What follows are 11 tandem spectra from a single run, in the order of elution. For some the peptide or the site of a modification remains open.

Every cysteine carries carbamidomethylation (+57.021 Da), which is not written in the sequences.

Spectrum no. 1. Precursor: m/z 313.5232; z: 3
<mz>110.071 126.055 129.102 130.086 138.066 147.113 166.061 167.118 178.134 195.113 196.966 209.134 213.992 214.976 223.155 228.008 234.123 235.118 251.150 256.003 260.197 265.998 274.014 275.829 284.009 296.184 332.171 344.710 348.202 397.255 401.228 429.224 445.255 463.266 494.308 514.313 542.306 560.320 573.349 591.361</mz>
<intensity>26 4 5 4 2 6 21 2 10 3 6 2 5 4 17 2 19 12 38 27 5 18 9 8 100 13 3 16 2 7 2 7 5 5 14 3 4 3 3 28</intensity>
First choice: LHPPPHLK
Assignment confidence: near certain
Alternatives: none in contention
Cleavages seen: 7 of 7
What each peak is: 110.07 = Imm-H, 129.10 = y1-H2O, 130.09 = y1-NH3, 147.11 = y1, 223.16 = a2, 251.15 = b2, 260.20 = y2, 275.83 = y7^3, 296.18 = y5^2, 332.17 = HPP internal, 344.71 = y6^2, 348.20 = b3, 397.26 = y3, 429.22 = HPPP internal, 445.26 = b4, 494.31 = y4, 514.31 = a5, 542.31 = b5, 591.36 = y5

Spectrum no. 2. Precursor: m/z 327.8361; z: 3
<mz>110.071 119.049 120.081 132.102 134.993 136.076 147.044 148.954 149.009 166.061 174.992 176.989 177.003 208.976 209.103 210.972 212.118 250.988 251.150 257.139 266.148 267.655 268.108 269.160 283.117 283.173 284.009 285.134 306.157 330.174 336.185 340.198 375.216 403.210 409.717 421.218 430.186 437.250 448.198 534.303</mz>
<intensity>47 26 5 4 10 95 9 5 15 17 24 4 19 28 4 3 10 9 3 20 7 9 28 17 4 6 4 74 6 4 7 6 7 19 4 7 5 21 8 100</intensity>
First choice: YFHPPAHL
Assignment confidence: near certain
Alternatives: none in contention
Cleavages seen: 7 of 7
What each peak is: 110.07 = Imm-H, 120.08 = Imm-F, 132.10 = y1, 136.08 = Imm-Y, 209.10 = AH internal, 251.15 = y2-H2O, 257.14 = FH-CO internal, 266.15 = PPA internal, 267.66 = y5^2, 269.16 = y2, 285.13 = FH internal, 306.16 = PAH internal, 336.19 = y6^2, 340.20 = y3, 403.21 = HPPA internal, 409.72 = y7^2, 430.19 = b3-H2O, 437.25 = y4, 448.20 = b3, 534.30 = y5

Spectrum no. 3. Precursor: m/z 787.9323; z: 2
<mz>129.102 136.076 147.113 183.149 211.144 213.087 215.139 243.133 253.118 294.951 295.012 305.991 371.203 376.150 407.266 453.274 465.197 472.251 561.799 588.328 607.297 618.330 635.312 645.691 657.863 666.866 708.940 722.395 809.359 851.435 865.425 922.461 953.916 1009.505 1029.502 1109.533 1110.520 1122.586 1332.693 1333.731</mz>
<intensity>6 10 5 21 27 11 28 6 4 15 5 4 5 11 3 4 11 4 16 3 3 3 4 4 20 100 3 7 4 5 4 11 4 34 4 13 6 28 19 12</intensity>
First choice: Q(deam)IPIISAEHLTSHK
Assignment confidence: near certain
Alternatives: none in contention
Cleavages seen: 9 of 13
What each peak is: 129.10 = y1-H2O, 147.11 = y1, 183.15 = IP-CO internal, 211.14 = IP internal, 215.14 = a2, 243.13 = b2, 371.20 = y3, 453.27 = b4, 472.25 = y4, 561.80 = y10^2, 657.86 = y12-H2O^2, 666.87 = y12^2, 722.40 = y6, 851.44 = y7, 922.46 = y8, 1009.51 = y9, 1122.59 = y10

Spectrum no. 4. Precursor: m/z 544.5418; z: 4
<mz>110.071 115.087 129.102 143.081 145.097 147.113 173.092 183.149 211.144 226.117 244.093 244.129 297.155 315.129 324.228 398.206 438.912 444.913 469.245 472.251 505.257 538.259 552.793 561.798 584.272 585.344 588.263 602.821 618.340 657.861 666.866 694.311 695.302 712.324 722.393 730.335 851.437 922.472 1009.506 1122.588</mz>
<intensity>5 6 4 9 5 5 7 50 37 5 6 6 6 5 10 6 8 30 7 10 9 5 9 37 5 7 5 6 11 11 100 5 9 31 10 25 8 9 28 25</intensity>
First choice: AATATAN(deam)QIPIISAEHLTSHK
Assignment confidence: toss-up
Alternatives: AATATANQ(deam)IPIISAEHLTSHK (long shot)
Same sequence; the site is what is uncertain.
What each peak is under the best match: 110.07 = Imm-H, 115.09 = a2, 129.10 = y1-H2O, 143.08 = b2, 145.10 = AT-CO internal, 147.11 = y1, 173.09 = AT internal, 183.15 = IP-CO internal, 211.14 = IP internal, 226.12 = b3-H2O, 244.09 = N(deam)Q internal, 244.13 = b3, 297.16 = b4-H2O, 315.13 = AN(deam)Q internal, 324.23 = IPI internal, 398.21 = b5-H2O, 444.91 = y12^3, 469.25 = b6-H2O, 472.25 = y4, 505.26 = y9^2, 552.79 = y10-H2O^2, 561.80 = y10^2, 584.27 = b7-H2O, 618.34 = y11^2, 657.86 = y12-H2O^2, 666.87 = y12^2, 712.32 = b8-H2O, 722.39 = y6, 730.34 = b8, 851.44 = y7, 922.47 = y8, 1009.51 = y9, 1122.59 = y10

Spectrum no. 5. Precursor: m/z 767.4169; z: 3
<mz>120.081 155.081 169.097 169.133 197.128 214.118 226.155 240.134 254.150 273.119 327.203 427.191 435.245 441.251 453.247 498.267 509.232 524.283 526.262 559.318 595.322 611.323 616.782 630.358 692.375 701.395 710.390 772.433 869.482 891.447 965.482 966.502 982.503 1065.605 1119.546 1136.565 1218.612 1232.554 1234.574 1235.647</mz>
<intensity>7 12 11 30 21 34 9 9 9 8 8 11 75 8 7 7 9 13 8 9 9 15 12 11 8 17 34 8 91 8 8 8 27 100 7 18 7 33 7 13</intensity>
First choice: PTAPMLVTGNPGVPVPAAAAAAAQK
Assignment confidence: very likely
Alternatives: none in contention
Cleavages seen: 9 of 24
What each peak is: 155.08 = PG internal, 169.10 = AP internal, 169.13 = VP-CO internal, 197.13 = VP internal, 214.12 = AAA internal, 240.13 = PAA internal, 254.15 = PGV internal, 273.12 = TGN internal, 435.25 = y10^2, 441.25 = PMLV internal, 453.25 = PAAAAA internal, 559.32 = y6, 611.32 = b6, 630.36 = y7, 692.38 = b7-H2O, 701.40 = y8, 710.39 = b7, 772.43 = y9, 869.48 = y10, 965.48 = b10-NH3, 982.50 = b10, 1065.61 = y12, 1119.55 = b12-NH3, 1218.61 = b13-NH3, 1235.65 = b13

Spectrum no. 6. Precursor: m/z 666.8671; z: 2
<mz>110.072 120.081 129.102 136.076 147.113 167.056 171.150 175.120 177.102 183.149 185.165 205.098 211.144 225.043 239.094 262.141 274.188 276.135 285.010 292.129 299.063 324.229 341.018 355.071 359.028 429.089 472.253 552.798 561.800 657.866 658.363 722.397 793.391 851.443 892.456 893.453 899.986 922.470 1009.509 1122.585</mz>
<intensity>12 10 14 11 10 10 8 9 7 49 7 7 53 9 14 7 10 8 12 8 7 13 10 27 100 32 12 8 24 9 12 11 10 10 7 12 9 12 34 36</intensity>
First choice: PIISAEHLTSHK
Assignment confidence: near certain
Alternatives: none in contention
Cleavages seen: 7 of 11
What each peak is: 110.07 = Imm-H, 129.10 = y1-H2O, 147.11 = y1, 183.15 = a2, 211.14 = b2, 324.23 = b3, 472.25 = y4, 552.80 = y10-H2O^2, 561.80 = y10^2, 657.87 = precursor-H2O^2, 658.36 = precursor-H2O^2 iso1, 722.40 = y6, 851.44 = y7, 922.47 = y8, 1009.51 = y9, 1122.59 = y10

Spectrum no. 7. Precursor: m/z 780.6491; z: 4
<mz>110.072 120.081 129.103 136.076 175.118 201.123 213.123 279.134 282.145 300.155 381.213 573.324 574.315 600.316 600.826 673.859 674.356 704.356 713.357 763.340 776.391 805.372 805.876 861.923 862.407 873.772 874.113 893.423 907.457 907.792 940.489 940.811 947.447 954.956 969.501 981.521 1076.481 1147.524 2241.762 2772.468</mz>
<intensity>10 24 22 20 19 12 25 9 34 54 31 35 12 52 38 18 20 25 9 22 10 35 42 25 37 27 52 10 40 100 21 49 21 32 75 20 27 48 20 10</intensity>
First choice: LVSVTKEGLELPEDEEEKKKM(ox)EESKAK
Assignment confidence: toss-up
Alternatives: SGLPSDRFSAERPEGSISTLTIQRTEQR picked at isotope +1 (long shot)
More than one sequence is compatible with the scan.
What each peak is under the best match: 129.10 = y1-H2O, 201.12 = y2-NH3, 776.39 = precursor-NH3^4, 874.11 = y22^3, 907.79 = y23^3, 940.81 = y24^3

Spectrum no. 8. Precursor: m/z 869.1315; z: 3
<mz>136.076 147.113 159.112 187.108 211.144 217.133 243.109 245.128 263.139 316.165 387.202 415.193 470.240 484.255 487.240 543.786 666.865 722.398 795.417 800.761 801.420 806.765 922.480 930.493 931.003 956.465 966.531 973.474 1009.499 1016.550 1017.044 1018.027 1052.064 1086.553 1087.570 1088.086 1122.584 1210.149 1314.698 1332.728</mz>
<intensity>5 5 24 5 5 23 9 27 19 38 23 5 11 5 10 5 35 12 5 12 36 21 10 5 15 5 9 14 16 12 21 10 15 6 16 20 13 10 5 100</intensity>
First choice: SVPFAATATANQIPIISAEHLTSHK picked at isotope +1
Assignment confidence: likely
Alternatives: SVPFAATATAN(deam)QIPIISAEHLTSHK (long shot)
What each peak is under the best match: 147.11 = y1, 159.11 = a2, 187.11 = b2, 211.14 = IP internal, 217.13 = PF-CO internal, 243.11 = NQ internal, 245.13 = PF internal, 316.17 = PFA internal, 387.20 = PFAA internal, 415.19 = TANQ internal, 484.26 = b5-H2O, 666.87 = y12^2, 722.40 = y6, 806.77 = y23^3, 922.48 = y8, 930.49 = y17^2, 931.00 = y17^2 iso1, 1009.50 = y9, 1016.55 = y19^2, 1017.04 = y19^2 iso1, 1052.06 = y20^2, 1087.57 = y21^2, 1122.58 = y10, 1314.70 = y12-H2O, 1332.73 = y12

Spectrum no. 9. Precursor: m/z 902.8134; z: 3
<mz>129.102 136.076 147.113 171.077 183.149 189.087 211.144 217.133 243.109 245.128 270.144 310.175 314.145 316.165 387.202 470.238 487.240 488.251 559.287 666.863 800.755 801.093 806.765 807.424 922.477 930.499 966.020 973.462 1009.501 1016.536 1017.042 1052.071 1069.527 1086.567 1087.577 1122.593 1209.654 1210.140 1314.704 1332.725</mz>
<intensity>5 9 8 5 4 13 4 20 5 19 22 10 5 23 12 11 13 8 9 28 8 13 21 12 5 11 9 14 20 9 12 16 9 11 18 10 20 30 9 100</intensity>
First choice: TSVPFAATATANQIPIISAEHLTSHK picked at isotope +1
Assignment confidence: very likely
Alternatives: none in contention
Cleavages seen: 12 of 25
What each peak is: 129.10 = y1-H2O, 147.11 = y1, 171.08 = b2-H2O, 183.15 = IP-CO internal, 189.09 = b2, 211.14 = IP internal, 217.13 = PF-CO internal, 243.11 = NQ internal, 245.13 = PF internal, 270.14 = b3-H2O, 314.15 = ANQ internal, 316.17 = PFA internal, 387.20 = PFAA internal, 488.25 = PFAAT internal, 559.29 = PFAATA internal, 666.86 = y12^2, 806.77 = y23^3, 922.48 = y8, 930.50 = y17^2, 966.02 = y18^2, 1009.50 = y9, 1016.54 = y19^2, 1017.04 = y19^2 iso1, 1052.07 = y20^2, 1087.58 = y21^2, 1122.59 = y10, 1209.65 = y23^2, 1314.70 = y12-H2O, 1332.73 = y12

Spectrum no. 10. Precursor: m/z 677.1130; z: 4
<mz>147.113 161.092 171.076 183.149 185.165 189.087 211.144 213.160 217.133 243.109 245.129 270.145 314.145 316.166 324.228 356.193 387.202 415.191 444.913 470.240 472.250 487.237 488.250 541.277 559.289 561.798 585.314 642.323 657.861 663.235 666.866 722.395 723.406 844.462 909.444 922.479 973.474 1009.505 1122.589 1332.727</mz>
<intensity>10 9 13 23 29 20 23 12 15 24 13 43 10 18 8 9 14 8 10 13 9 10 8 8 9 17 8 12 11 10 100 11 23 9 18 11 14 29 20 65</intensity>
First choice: TSVPFAATATANQIPIISAEHLTSHK
Assignment confidence: very likely
Alternatives: none in contention
Cleavages seen: 10 of 25
What each peak is: 147.11 = y1, 161.09 = a2, 171.08 = b2-H2O, 183.15 = IP-CO internal, 189.09 = b2, 211.14 = IP internal, 217.13 = PF-CO internal, 243.11 = NQ internal, 245.13 = PF internal, 270.15 = b3-H2O, 314.15 = ANQ internal, 316.17 = PFA internal, 324.23 = IPI internal, 356.19 = NQI internal, 387.20 = PFAA internal, 415.19 = TANQ internal, 444.91 = y12^3, 472.25 = y4, 488.25 = PFAAT internal, 559.29 = PFAATA internal, 561.80 = y10^2, 657.86 = y12-H2O^2, 666.87 = y12^2, 722.40 = y6, 723.41 = y13^2, 844.46 = y15^2, 922.48 = y8, 1009.51 = y9, 1122.59 = y10, 1332.73 = y12

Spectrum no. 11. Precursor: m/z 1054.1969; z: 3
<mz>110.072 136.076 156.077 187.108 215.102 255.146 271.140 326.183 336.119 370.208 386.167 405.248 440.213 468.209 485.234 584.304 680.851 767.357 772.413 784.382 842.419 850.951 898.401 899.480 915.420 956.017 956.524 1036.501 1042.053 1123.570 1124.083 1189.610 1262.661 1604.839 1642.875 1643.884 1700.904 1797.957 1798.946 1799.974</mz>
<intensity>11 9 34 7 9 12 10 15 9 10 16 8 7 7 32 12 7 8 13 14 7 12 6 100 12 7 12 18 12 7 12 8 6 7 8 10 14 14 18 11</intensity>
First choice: DVGNVVEAMYGDLPPPIMLIGHSMGGAIAVH
Assignment confidence: near certain
Alternatives: none in contention
Cleavages seen: 16 of 30
What each peak is: 110.07 = Imm-H, 136.08 = Imm-Y, 156.08 = y1, 187.11 = a2, 215.10 = b2, 255.15 = y2, 271.14 = VGN internal, 326.18 = y3, 336.12 = YGD internal, 370.21 = VGNV internal, 386.17 = b4, 405.25 = LPPP internal, 468.21 = b5-NH3, 485.23 = b5, 584.30 = b6, 767.36 = b8-NH3, 784.38 = b8, 842.42 = y9, 850.95 = y17^2, 898.40 = b9-NH3, 899.48 = y18^2, 915.42 = b9, 956.02 = y19^2, 956.52 = y19^2 iso1, 1036.50 = y11, 1042.05 = y21^2, 1123.57 = y22^2, 1262.66 = y13, 1700.90 = y17, 1797.96 = y18, 1798.95 = y18 iso1

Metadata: Taxonomy: Homo sapiens. The spectra were recorded with HCD fragmentation.